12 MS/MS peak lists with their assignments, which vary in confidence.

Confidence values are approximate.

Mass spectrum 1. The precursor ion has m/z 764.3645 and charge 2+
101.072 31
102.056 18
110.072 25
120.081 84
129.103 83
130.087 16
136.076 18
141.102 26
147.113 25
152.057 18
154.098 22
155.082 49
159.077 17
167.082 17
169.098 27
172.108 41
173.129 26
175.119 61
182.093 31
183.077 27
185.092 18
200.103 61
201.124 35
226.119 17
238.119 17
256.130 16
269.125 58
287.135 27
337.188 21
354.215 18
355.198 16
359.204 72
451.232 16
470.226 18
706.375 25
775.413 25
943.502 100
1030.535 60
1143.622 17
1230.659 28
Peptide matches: {"QASISPASFLS(+79.97)PSR": "fairly confident, 90%", "QASISPAS(+79.97)FLSPSR": "doubtful, 10%"}
Same sequence; the site is what is uncertain.
Modified residues: phosphorylation on S11
Bonds covered: 4 of 13
From protein: GATA-type transcription factor sre (sre, Q1K8E7)
Peaks accounted for (top candidate):
101.072	a1
120.081	imm F
141.102	int(PA-CO)
159.077	int(AS)
167.082	int(SP-H2O)
169.098	int(PA)
172.108	a2
173.129	int(SI-CO)
175.119	y1
182.093	b2-H2O
183.077	b2-NH3
185.092	int(SP)
200.103	b2
201.124	int(SI)
238.119	int(SPA-H2O)
256.130	int(SPA)
269.125	b3-H2O
287.135	b3
359.204	y3
470.226	b5-NH3
775.413	y7-H3PO4
943.502	y9-H3PO4
1030.535	y10-H3PO4
1143.622	y11-H3PO4
1230.659	y12-H3PO4

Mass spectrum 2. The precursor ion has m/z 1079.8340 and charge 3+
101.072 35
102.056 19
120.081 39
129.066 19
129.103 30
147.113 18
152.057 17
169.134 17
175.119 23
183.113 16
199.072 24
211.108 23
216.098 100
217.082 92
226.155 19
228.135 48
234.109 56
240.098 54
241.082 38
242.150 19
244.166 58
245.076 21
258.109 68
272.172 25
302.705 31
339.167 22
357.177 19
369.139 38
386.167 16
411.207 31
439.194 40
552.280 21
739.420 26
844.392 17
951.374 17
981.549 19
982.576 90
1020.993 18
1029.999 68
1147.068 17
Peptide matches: {"RGQS(+79.97)GQGAELM(+15.99)PVADRPSTATALQEQEVQS": "tentative, 55%"}
Peaks accounted for:
101.072	imm Q
102.056	imm E
216.098	y2-H2O
217.082	y2-NH3
234.109	y2
240.098	int(GAE-H2O)
258.109	int(GAE)
339.167	int(QEV-H2O)
357.177	int(QEV)
386.167	int(QEQ)
411.207	b4-H3PO4
951.374	b9
1147.068	b23-H3PO4^2+

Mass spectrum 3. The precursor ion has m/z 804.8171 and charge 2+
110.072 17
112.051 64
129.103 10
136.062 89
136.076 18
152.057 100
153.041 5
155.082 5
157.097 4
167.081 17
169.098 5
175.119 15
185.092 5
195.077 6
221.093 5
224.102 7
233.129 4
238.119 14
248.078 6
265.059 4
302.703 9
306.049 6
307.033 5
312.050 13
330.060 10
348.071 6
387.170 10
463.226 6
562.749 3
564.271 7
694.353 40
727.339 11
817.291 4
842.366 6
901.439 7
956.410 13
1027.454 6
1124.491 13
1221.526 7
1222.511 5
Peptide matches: {"YGPS(+79.97)PANDYTSGSGR": "confident, 99%"}
Modified residues: phosphorylation on S4
Bonds covered: 9 of 14
From protein: MARVEL domain-containing protein (NCU03735, Q1K7X4)
Peaks accounted for:
136.076	imm Y
175.119	y1
221.093	b2
387.170	b4-H3PO4
463.226	y5
562.749	y11^2+
564.271	y6
727.339	y7
842.366	y8
956.410	y9
1027.454	y10
1124.491	y11

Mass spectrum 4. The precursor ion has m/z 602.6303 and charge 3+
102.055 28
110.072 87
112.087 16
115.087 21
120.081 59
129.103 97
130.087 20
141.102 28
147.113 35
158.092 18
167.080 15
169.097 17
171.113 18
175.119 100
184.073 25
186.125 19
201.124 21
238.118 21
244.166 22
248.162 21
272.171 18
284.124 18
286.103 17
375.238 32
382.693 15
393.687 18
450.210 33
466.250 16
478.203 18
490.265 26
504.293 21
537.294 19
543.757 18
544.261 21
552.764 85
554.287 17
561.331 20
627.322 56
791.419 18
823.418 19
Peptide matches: {"IGKGDAEDSAATEVDVTK": "fairly confident, 90%"}
Modified residues: none
Bonds covered: 6 of 17
From protein: Large ribosomal subunit protein uL3 (rpl-3, P59671)
Peaks accounted for:
102.055	imm E
129.103	y1-H2O
130.087	y1-NH3
141.102	b3-H2O^2+
147.113	y1
171.113	b2
248.162	y2
393.687	b8^2+
561.331	y5
791.419	y7

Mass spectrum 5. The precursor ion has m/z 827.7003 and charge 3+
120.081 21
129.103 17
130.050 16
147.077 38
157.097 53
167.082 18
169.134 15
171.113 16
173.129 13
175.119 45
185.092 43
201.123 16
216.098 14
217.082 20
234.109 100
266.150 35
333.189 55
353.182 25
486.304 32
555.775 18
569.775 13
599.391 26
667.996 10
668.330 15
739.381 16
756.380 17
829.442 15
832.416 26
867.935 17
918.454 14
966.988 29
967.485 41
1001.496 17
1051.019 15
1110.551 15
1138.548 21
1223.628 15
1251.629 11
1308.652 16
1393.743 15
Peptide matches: {"SPVS(+79.97)PTAGEFTFAPRQS(+79.97)LDSAR": "tentative, 40%", "S(+79.97)PVSPTAGEFTFAPRQS(+79.97)LDSAR": "doubtful, 20%", "SPVS(+79.97)PTAGEFT(+79.97)FAPRQSLDSAR": "doubtful, 15%", "S(+79.97)PVSPTAGEFT(+79.97)FAPRQSLDSAR": "doubtful, 10%"}
Same sequence; the site is what is uncertain.
From protein: Uncharacterized protein (NCU00521, Q7SCL6)
Peaks accounted for (top candidate):
120.081	imm F
157.097	a2
167.082	b2-H2O
175.119	y1
185.092	b2
216.098	y4-NH3^2+
266.150	b3-H2O
333.189	y3
353.182	b4-H3PO4
739.381	y13-H3PO4^2+
832.416	y15-H3PO4^2+
867.935	y16-H3PO4^2+
918.454	y17-H3PO4^2+
966.988	y18-H3PO4^2+
967.485	y18-H3PO4^2+ iso1

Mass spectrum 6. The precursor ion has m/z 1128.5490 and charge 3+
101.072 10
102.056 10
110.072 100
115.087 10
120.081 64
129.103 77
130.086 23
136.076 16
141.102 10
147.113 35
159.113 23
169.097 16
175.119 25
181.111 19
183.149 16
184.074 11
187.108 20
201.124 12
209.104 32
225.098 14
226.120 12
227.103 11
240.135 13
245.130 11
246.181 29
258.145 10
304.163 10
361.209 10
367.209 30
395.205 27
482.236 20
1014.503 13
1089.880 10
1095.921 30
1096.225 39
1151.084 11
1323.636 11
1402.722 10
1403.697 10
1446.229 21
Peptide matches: {"SVAHSQTEAGSLIAERPRPESNPQAVT(+79.97)EDVK": "doubtful, 20%", "SVAHSQTEAGSLIAERPRPES(+79.97)NPQAVTEDVK": "doubtful, 15%", "SVAHSQT(+79.97)EAGSLIAERPRPESNPQAVTEDVK": "doubtful, 10%", "SVAHSQTEAGS(+79.97)LIAERPRPESNPQAVTEDVK": "doubtful, 10%"}
Same sequence; the site is what is uncertain.
Peaks accounted for (top candidate):
101.072	imm Q
102.056	imm E
110.072	imm H
129.103	y1-H2O
130.086	y1-NH3
147.113	y1
159.113	a2
169.097	b2-H2O
187.108	b2
201.124	int(SL)
209.104	int(AH)
225.098	int(HS)
226.120	int(PQ)
227.103	int(PE)
240.135	b3-H2O
246.181	y2
258.145	b3
361.209	y3
367.209	a4
395.205	b4
482.236	b5
1402.722	y26-H3PO4^2+
1446.229	y27-H3PO4^2+

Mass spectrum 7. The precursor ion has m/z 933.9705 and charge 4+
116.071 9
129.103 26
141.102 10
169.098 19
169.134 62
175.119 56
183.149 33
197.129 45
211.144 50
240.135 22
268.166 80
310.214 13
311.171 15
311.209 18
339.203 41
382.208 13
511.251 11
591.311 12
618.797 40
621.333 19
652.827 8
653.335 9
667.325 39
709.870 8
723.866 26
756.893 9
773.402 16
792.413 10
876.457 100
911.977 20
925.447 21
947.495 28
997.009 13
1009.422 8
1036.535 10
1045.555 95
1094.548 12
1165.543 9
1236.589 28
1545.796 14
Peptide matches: {"VKGDLGHEAEEAPLVPVAAPAAAAEPAASRVS(+79.97)STLDR": "tentative, 50%", "VKGDLGHEAEEAPLVPVAAPAAAAEPAAS(+79.97)RVSSTLDR": "doubtful, 30%"}
Same sequence; the site is what is uncertain.
Peaks accounted for (top candidate):
141.102	int(AP-CO)
169.098	int(AP)
169.134	int(VP-CO)
175.119	y1
197.129	int(VP)
211.144	b2-NH3
240.135	int(AAP)
268.166	b3-NH3
310.214	int(PLV)
311.171	int(AAPA)
339.203	int(PVAA)
382.208	b4-H2O
511.251	int(PAAAAE)
591.311	y5
618.797	b12^2+
621.333	y12-H3PO4^2+
667.325	b13^2+
723.866	b14^2+
756.893	y15-H3PO4^2+
773.402	b15^2+
792.413	y16-H3PO4^2+
876.457	y18-H3PO4^2+
911.977	y19-H3PO4^2+
925.447	y18^2+
947.495	y20-H3PO4^2+
1045.555	y22-H3PO4^2+
1094.548	y22^2+
1165.543	b11
1236.589	b12
1545.796	b15

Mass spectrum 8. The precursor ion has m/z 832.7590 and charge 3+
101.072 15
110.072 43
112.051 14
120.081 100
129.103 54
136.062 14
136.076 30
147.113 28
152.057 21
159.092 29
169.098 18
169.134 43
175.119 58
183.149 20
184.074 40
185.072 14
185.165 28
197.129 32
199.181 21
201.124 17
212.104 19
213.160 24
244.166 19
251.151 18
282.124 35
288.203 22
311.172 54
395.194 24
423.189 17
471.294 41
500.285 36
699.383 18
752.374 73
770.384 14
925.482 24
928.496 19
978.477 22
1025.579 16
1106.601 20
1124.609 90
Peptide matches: {"HLGFDS(+79.97)IPVNVIPVTQAQPVER": "fairly confident, 90%"}
Modified residues: phosphorylation on S6
Bonds covered: 6 of 21
From protein: Small ribosomal subunit protein eS17 (rps-17, P27770)
Peaks accounted for:
101.072	imm Q
110.072	imm H
120.081	imm F
175.119	y1
251.151	b2
311.172	int(PVN)
500.285	y4
699.383	y6
752.374	b7-H3PO4
928.496	y8
1106.601	y10-H2O
1124.609	y10

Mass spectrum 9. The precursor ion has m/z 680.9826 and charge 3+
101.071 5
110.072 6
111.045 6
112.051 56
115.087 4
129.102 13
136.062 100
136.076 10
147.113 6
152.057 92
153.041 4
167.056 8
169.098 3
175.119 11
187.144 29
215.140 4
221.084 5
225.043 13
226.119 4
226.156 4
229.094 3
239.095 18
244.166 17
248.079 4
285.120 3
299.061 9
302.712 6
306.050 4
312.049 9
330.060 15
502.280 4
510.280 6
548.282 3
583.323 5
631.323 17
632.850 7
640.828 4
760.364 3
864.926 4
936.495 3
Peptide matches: {"TLDGRPAPQYAQS(+79.97)SSSAPK": "doubtful, 15%", "TLDGRPAPQYAQSSS(+79.97)SAPK": "doubtful, 15%", "TLDGRPAPQYAQSSSS(+79.97)APK": "doubtful, 15%", "TLDGRPAPQYAQSS(+79.97)SSAPK": "doubtful, 15%"}
Same sequence; the site is what is uncertain.
Peaks accounted for (top candidate):
101.071	imm Q
129.102	y1-H2O
136.076	imm Y
147.113	y1
187.144	a2
215.140	b2
226.156	y2-H2O
244.166	y2
640.828	b12-H2O^2+
864.926	y17-H3PO4^2+
936.495	b9

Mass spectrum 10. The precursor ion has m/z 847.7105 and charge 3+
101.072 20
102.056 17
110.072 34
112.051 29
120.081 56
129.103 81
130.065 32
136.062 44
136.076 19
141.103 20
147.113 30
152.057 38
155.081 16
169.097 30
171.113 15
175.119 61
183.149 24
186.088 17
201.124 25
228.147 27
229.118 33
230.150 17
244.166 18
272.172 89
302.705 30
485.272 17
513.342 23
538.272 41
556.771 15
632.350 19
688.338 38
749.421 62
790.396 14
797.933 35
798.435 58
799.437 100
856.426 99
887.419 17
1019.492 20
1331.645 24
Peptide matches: {"RAPGSS(+79.97)PDHGPAPSQYPAPGSQSGR": "leaning, 70%", "RAPGS(+79.97)SPDHGPAPSQYPAPGSQSGR": "doubtful, 20%"}
Same sequence; the site is what is uncertain.
From protein: Rho guanyl nucleotide exchange factor (rgf1, Q7SHY5)
Peaks accounted for (top candidate):
101.072	imm Q
110.072	imm H
136.076	imm Y
175.119	y1
228.147	b2
538.272	b6-H3PO4
556.771	b12-H3PO4^2+
688.338	y7
856.426	y9
887.419	b9-H3PO4
1019.492	y10
1331.645	y13

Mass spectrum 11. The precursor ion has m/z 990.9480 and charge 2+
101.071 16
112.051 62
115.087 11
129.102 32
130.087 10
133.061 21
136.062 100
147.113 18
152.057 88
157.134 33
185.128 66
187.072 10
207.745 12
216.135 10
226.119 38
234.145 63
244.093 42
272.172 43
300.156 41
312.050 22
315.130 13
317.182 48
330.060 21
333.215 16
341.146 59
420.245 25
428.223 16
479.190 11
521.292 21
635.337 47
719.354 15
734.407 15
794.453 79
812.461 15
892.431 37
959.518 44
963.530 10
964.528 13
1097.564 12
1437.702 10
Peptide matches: {"LADQPQDSS(+79.97)PQVNTSVSK": "tentative, 60%", "LADQPQDS(+79.97)SPQVNTSVSK": "doubtful, 35%"}
Same sequence; the site is what is uncertain.
From protein: 3-isopropylmalate dehydratase (leu-2, Q7RZ87)
Peaks accounted for (top candidate):
101.071	imm Q
129.102	y1-H2O
130.087	y1-NH3
147.113	y1
157.134	a2
185.128	b2
216.135	y2-H2O
234.145	y2
300.156	b3
315.130	int(ADQ)
333.215	y3
341.146	int(DQP)
420.245	y4
521.292	y5
635.337	y6
734.407	y7
959.518	y9

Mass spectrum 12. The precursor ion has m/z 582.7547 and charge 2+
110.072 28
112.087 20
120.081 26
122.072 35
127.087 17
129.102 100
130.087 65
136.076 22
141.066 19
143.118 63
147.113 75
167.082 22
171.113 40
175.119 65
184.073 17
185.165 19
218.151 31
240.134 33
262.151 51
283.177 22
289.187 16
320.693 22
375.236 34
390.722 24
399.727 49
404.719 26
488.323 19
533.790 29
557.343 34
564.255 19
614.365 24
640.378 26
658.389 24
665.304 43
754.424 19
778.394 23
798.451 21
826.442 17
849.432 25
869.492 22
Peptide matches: {"VAS(+79.97)ATS(+79.97)LLSR": "fairly confident, 90%", "VAS(+79.97)AT(+79.97)SLLSR": "doubtful, 5%"}
Same sequence; the site is what is uncertain.
Modified residues: phosphorylation on S3 and phosphorylation on S6
Bonds covered: 5 of 9
From protein: Uncharacterized protein (NCU03284, Q7SDX1)
Peaks accounted for (top candidate):
112.087	imm R-NH3
143.118	a2
171.113	b2
175.119	y1
240.134	b3-H3PO4
262.151	y2
375.236	y3
488.323	y4
557.343	y5-H3PO4
658.389	y6-H3PO4

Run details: Species of origin: Neurospora crassa. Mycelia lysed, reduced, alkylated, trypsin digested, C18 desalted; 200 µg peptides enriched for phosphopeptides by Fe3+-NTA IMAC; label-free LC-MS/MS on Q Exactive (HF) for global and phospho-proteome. Enzyme: trypsin.